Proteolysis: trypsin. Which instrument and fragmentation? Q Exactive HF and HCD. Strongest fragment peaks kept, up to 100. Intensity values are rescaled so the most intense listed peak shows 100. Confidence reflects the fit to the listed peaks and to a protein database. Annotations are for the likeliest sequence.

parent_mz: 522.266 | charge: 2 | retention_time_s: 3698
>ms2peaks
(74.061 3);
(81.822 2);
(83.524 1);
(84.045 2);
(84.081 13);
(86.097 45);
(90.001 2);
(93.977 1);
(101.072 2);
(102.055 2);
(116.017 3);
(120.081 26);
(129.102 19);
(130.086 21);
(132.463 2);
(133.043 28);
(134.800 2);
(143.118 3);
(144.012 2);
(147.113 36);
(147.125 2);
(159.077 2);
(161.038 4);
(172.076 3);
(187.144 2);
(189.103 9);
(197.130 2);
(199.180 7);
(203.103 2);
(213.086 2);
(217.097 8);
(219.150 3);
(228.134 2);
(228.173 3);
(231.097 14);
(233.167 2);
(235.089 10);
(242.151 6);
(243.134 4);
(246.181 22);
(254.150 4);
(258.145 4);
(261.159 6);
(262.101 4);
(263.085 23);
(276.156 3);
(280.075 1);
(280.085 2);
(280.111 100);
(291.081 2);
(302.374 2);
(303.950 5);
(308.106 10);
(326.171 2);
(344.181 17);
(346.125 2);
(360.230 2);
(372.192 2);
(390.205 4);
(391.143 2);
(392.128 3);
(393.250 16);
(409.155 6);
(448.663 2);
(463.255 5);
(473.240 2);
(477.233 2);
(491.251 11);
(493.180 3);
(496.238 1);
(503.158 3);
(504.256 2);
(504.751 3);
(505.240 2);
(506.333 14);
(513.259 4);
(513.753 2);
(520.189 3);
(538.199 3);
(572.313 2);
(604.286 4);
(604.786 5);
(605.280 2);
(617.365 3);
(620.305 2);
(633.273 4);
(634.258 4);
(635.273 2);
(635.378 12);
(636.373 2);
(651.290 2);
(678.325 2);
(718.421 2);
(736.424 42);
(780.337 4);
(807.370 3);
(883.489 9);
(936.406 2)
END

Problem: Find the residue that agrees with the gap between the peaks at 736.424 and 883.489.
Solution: The spacing comes out at 147.065. That corresponds to phenylalanine (F), residue mass 147.068.

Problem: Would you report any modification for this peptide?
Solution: Yes, it has carbamidomethylation on C1.

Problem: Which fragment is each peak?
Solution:
y1: 147.113
y2: 246.181
y3: 393.250
y4: 506.333
y5: 635.378
y6: 736.424
y7: 883.489
b2: 308.106
b3: 409.155
b4: 538.199
y1-H2O: 129.102
y1-NH3: 130.086
y5-H2O: 617.365
y6-H2O: 718.421
b3-H2O: 391.143
b4-H2O: 520.189
b5-H2O: 633.273
b6-H2O: 780.337
a1: 133.043
a2: 280.111
p-H2O(2+): 513.259
p-NH3(2+): 513.753
int. TE-CO: 203.103
int. TE-H2O: 213.086
int. TE: 231.097
int. LF-CO: 233.167
int. EL: 243.134
int. LF: 261.159
int. TEL-H2O: 326.171
int. TEL: 344.181
int. LFV: 360.230
int. ELF-H2O: 372.192
int. ELF: 390.205
int. FTEL: 491.251
imm. T: 74.061
imm. E-H2O: 84.045
imm. K-NH3: 84.081
imm. L/I: 86.097
imm. E: 102.055
imm. F: 120.081

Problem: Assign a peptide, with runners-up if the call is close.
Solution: C[Carbamidomethyl]FTELFVK (prob. 0.99)
Probable second peptide in the scan: AGLLGTLEEMRDEK (3+), giving b3 242.151, y2 276.156, y5 678.325, y6 807.370, y7 936.406